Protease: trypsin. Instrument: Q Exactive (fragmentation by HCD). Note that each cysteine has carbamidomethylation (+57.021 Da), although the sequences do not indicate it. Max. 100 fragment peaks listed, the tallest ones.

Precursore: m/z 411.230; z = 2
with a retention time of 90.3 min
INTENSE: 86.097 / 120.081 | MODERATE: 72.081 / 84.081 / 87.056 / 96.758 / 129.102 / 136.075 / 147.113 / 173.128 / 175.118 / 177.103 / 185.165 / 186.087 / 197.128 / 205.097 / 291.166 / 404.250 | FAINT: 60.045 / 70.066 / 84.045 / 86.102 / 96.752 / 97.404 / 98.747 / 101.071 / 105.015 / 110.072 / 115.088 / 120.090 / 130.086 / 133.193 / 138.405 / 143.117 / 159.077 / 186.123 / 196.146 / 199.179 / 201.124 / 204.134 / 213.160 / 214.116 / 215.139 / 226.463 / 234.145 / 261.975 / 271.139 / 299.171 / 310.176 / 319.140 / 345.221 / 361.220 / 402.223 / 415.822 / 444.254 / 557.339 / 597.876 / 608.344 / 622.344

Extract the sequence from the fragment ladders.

At charge 2+, a precursor m/z of 411.230 gives a neutral mass of 820.445 Da.

With water plus a proton (19.018) as the starting point, the y ladder from the C-terminus reads:
y1 147.113: +128.095 = K
y2 234.145: +87.032 = S
y3 291.166: +57.021 = G
y4 404.250: +113.084 = L/I
From the last y ion up to MH+: 417.20 = a gap that this step does not resolve

Series: b; read from: N-terminus; start: a proton (1.007):
b2 205.097: +204.090 = a gap that may be F + G (this step gives no order)
b3 319.140: +114.043 = N

Joining the ladders at b 319.140 and y 404.250: 99.07 = V

That gives {204.090}NVLGSK; these steps do not settle the rest. I and L are not distinguished.

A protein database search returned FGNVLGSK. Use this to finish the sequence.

- FG: calculated 204.090, observed 204.090
Peptide mass: 820.444 Da (calculated).

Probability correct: 0.99
Labelled peaks:
147.113,y1
234.145,y2
291.166,y3
404.250,y4
205.097,b2
319.140,b3
129.102,y1-H2O
130.086,y1-NH3
177.103,a2
402.223,prec-H2O++
185.165,internal VL-CO
213.160,internal VL
271.139,internal GNV
60.045,imm(S)
72.081,imm(V)
84.081,imm(K-NH3)
86.097,imm(L/I)
87.056,imm(N)
120.081,imm(F)